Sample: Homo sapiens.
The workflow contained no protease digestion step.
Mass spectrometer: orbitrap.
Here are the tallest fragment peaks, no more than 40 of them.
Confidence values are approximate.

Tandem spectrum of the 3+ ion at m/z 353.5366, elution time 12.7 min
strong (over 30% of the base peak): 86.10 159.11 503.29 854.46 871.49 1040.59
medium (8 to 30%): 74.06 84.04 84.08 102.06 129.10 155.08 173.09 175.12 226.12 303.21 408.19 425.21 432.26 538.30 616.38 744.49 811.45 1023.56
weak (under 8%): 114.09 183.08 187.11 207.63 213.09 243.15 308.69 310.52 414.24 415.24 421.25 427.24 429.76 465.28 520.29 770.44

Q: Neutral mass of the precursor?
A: (m/z − 1.00728) × 3 = 1057.588 Da.

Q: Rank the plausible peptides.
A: EANKLAEKR
Certainty: very strong

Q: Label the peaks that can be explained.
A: y1 at 175.12; y2 at 303.21; y3 at 432.26; y4 at 503.29; y5 at 616.38; y5^2 at 308.69; y7^2 at 429.76; y8^2 at 465.28; y8^3 at 310.52; y3-18 at 414.24; y3-18^2 at 207.63; y4-18^2 at 243.15; y7-17^2 at 421.25; b2-18 at 183.08; b4-18 at 425.21; b5-18 at 538.30; a1 at 102.06; a2 at 173.09; E-18 immonium at 84.04; K-17 immonium at 84.08; L/I immonium at 86.10